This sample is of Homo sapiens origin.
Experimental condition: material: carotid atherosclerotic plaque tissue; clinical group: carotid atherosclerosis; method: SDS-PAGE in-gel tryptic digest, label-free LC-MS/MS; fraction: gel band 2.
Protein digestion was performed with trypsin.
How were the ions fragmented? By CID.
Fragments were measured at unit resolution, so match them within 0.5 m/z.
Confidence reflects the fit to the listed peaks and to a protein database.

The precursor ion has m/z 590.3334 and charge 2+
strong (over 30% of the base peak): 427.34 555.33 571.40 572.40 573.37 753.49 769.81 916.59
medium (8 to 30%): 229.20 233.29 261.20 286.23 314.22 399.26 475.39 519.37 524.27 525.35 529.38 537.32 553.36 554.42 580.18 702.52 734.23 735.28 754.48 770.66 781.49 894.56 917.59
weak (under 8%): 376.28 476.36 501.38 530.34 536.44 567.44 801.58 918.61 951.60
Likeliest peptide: LAELPADALGPL - 99%
Formula: C54H90N12O17
Precursor error: -2.1 ppm
Intensity explained: 32%
Cleavages seen: 6 of 11
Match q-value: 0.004
Taxon: Homo sapiens
Precursor neutral mass: 1178.652 Da
Termini: one end was not made by the enzyme
Order not fixed by the main ion series: L1-E3, A6-A8, P11-L12
Peak annotations:
- y(2)+, 229.20
- y(3)+ or a(3)+, 286.23
- b(3)+, 314.22
- y(4)+, 399.26
- b(4)+, 427.34
- b(5)+, 524.27
- y(8)+, 753.49
- y(8)+ M+1, 754.48
- b(8)+, 781.49
- b(9)+, 894.56
- b(10)+, 951.60